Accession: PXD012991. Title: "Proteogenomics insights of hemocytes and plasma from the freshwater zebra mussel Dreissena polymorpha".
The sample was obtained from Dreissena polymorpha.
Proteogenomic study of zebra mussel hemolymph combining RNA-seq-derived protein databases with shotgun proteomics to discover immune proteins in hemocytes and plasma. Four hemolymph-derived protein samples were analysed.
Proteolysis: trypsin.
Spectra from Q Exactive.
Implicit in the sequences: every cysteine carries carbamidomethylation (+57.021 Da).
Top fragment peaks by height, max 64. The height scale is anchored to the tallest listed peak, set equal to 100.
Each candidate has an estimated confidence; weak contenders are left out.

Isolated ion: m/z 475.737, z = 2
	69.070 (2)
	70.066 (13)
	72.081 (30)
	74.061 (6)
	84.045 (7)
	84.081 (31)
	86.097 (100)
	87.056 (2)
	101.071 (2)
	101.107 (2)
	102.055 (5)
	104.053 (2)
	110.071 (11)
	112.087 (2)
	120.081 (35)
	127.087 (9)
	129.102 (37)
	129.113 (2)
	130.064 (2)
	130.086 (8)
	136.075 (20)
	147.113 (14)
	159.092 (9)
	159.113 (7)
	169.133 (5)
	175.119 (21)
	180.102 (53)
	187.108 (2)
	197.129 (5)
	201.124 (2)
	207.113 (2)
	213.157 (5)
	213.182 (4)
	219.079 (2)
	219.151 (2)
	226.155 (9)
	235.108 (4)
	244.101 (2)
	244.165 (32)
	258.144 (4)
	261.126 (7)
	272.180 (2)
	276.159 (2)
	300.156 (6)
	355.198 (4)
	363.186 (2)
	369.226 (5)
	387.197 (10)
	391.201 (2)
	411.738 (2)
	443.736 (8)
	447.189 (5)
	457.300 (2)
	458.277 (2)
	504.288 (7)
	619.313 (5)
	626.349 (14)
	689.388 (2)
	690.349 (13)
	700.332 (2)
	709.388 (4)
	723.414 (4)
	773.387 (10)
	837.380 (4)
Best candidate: IM(+15.99)ADLM(+15.99)PK
Match confidence: almost certain
PTMs: oxidation on M2 and oxidation on M6
Theoretical neutral mass: 949.4613 Da
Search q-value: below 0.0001
Source protein: Uncharacterized protein (DPMN_108189, A0A9D4QKP6)
Position in protein: 903-910
Interpreted peaks:
147.113 → y1
244.165 → y2
391.201 → y3
504.288 → y4
619.313 → y5
690.349 → y6
837.380 → y7
261.126 → b2
447.189 → b4
129.102 → y1-H2O
130.086 → y1-NH3
226.155 → y2-H2O
626.349 → y6-CH4SO
773.387 → y7-CH4SO
197.129 → b2-CH4SO
443.736 → parent-CH4SO++
300.156 → internal ADL
70.066 → P immonium
84.081 → K-NH3 immonium
86.097 → L/I immonium
101.107 → K immonium
104.053 → M immonium